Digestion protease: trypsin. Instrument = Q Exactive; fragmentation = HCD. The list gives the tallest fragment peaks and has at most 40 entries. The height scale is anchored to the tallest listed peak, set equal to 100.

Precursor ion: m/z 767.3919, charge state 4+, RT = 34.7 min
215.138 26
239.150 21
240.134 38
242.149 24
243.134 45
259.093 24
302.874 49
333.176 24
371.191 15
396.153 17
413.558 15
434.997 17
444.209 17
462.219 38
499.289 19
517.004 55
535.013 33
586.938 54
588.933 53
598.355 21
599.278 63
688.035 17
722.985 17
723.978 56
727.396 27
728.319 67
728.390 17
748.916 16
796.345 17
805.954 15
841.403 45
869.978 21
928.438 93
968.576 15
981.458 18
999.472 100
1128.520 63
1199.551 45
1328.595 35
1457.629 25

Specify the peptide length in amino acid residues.
A total of 27 residues.

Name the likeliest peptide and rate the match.
- KQLEVEKLELQSALEEAEASLEHEEGK (near certain)

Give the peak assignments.
333.18: y3, 462.22: y4, 599.28: y5, 728.32: y6, 841.40: y7, 928.44: y8, 999.47: y9, 1128.52: y10, 1199.55: y11, 1328.60: y12, 1457.63: y13, 499.29: b4, 598.36: b5, 727.40: b6, 968.58: b8, 748.92: b13++, 869.98: b15++, 444.21: y4-H2O, 981.46: y9-H2O, 239.15: b2-H2O, 240.13: b2-NH3, 215.14: int(LE-CO), 242.15: int(QL), 243.13: int(LE), 259.09: int(EE), 371.19: int(QLE), 396.15: int(EHE)

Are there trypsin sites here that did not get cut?
The chain stayed uncut after K1 and K7, which makes 2.